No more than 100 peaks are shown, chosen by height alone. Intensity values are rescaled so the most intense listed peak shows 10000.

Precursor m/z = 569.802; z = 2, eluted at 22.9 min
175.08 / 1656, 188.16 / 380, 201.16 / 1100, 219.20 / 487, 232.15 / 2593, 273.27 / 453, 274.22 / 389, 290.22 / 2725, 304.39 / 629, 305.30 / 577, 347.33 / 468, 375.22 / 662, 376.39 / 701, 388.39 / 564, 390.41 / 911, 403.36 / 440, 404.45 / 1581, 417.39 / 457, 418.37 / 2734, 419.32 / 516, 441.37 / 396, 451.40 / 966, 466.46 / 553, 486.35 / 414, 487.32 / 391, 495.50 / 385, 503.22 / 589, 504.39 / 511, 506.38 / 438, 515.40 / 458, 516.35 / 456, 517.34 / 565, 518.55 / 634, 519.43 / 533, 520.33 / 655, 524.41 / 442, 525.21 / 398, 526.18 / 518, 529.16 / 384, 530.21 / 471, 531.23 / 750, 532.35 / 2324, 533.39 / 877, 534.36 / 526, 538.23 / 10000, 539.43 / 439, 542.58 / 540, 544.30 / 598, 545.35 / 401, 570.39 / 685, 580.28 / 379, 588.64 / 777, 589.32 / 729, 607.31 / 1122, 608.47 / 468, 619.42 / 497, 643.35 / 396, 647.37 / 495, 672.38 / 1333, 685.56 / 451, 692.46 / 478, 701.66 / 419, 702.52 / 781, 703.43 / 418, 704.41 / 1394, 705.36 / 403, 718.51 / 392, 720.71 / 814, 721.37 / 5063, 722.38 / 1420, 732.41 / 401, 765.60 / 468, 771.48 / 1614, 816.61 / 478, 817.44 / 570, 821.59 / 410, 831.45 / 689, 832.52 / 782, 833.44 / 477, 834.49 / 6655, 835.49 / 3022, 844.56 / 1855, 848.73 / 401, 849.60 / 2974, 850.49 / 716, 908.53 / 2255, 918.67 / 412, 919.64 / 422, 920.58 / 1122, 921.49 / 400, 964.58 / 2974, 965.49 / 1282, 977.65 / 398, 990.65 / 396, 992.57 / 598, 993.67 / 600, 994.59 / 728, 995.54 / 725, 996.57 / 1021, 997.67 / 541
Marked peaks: 175.08 -> y1 +R; 290.22 -> y2 +D; 520.33 -> y4 +TE; 607.31 -> y5 +S; 721.37 -> y6 +N; 418.37 -> b1 +[iTRAQ8plex]-I; 532.35 -> b2 +N; 619.42 -> b3 +S; 849.60 -> b5 +TE; 964.58 -> b6 +D; 589.32 -> y5-H2O; 704.41 -> y6-NH3; 515.40 -> b2-NH3; 702.52 -> b4-H2O; 832.52 -> b5-NH3; 390.41 -> a1; 533.39 -> b2 M+1; 608.47 -> y5 M+1; 705.36 -> y6-NH3 M+1; 722.38 -> y6 M+1; 833.44 -> b5-NH3 M+1; 850.49 -> b5 M+1; 965.49 -> b6 M+1
Interpretation: [iTRAQ8plex]-INSTEDR - 0.99
PTMs: an iTRAQ 8-plex tag on the N-terminus
Molecular formula: C39[13C]7H79N14[15N]O18
Calculated monoisotopic mass: 1137.5933 Da
Bond coverage: 5 of 6
Source protein: Glucose-6-phosphate isomerase (Gpi, Q6P6V0)

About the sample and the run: Sample organism: Rattus rattus. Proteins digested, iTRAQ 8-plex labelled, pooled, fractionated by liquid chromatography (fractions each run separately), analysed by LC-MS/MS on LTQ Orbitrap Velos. Sample conditions: material: INS-1E insulinoma cells; strain: INS-1E. Digestion protease: trypsin. Fragment spectra were generated by CID and measured on LTQ Orbitrap Velos. Fragment masses are of low resolution, good to about 0.5 m/z.